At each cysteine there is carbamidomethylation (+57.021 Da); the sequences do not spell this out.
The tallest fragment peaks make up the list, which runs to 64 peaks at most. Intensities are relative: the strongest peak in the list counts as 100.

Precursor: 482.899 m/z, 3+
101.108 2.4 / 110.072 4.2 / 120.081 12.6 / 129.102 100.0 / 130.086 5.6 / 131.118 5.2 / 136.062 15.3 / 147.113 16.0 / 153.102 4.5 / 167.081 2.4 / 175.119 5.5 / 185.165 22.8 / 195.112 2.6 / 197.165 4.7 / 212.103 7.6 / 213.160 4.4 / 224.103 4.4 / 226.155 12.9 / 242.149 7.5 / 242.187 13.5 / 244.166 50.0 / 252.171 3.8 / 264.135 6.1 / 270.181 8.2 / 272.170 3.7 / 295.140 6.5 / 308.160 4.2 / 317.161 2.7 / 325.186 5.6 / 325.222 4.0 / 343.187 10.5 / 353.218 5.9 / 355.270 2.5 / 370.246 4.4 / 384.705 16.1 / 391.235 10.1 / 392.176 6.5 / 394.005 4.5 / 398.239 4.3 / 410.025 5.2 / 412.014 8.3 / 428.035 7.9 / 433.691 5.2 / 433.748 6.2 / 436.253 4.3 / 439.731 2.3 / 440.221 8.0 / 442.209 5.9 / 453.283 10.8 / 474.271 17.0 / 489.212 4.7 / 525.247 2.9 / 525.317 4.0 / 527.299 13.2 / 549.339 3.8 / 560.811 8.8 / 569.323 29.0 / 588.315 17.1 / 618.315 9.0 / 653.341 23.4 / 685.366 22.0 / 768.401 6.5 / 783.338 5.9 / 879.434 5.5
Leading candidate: IKLQT[+79.9663]PNT[+79.9663]FPK - confident
Modifications: phosphorylation on T5 and phosphorylation on T8 | Monoisotopic mass: 1445.6721 Da | Matched intensity: 50% | Bond coverage: 6 of 10 | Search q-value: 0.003 | Taxon: Homo sapiens | Precursor neutral mass: 1445.675 Da | Order taken from the database: I1-K2, Q4-T5, P6-T8
Annotated peaks:
101.108 2.4 "imm(K)" / 110.072 4.2 "?" / 120.081 12.6 "imm(F)" / 129.102 100.0 "y1-H2O" / 130.086 5.6 "y1-NH3" / 131.118 5.2 "?" / 136.062 15.3 "?" / 147.113 16.0 "y1" / 153.102 4.5 "?" / 167.081 2.4 "?" / 175.119 5.5 "?" / 185.165 22.8 "?" / 195.112 2.6 "?" / 197.165 4.7 "?" / 212.103 7.6 "?" / 213.160 4.4 "?" / 224.103 4.4 "?" / 226.155 12.9 "y2-H2O" / 242.149 7.5 "?" / 242.187 13.5 "b2" / 244.166 50.0 "y2" / 252.171 3.8 "?" / 264.135 6.1 "?" / 270.181 8.2 "?" / 272.170 3.7 "?" / 295.140 6.5 "?" / 308.160 4.2 "?" / 317.161 2.7 "?" / 325.186 5.6 "?" / 325.222 4.0 "?" / 343.187 10.5 "y6-H3PO4++" / 353.218 5.9 "?" / 355.270 2.5 "b3" / 370.246 4.4 "internal KLQ" / 384.705 16.1 "?" / 391.235 10.1 "y3" / 392.176 6.5 "y6++" / 394.005 4.5 "?" / 398.239 4.3 "?" / 410.025 5.2 "?" / 412.014 8.3 "?" / 428.035 7.9 "?" / 433.691 5.2 "y7-H3PO4++" / 433.748 6.2 "?" / 436.253 4.3 "?" / 439.731 2.3 "?" / 440.221 8.0 "?" / 442.209 5.9 "?" / 453.283 10.8 "?" / 474.271 17.0 "y4-H3PO4" / 489.212 4.7 "?" / 525.247 2.9 "?" / 525.317 4.0 "?" / 527.299 13.2 "?" / 549.339 3.8 "?" / 560.811 8.8 "?" / 569.323 29.0 "?" / 588.315 17.1 "y5-H3PO4" / 618.315 9.0 "y10-H3PO4++" / 653.341 23.4 "?" / 685.366 22.0 "y6-H3PO4" / 768.401 6.5 "?" / 783.338 5.9 "y6" / 879.434 5.5 "?"

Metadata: The sample comes from Homo sapiens. The sample: health: multiple myeloma; strain: AMO-1; extract: phosphopeptide enrichment (Fe3+-IMAC). The sample was digested using trypsin. Data were collected with HCD fragmentation on Q Exactive Plus.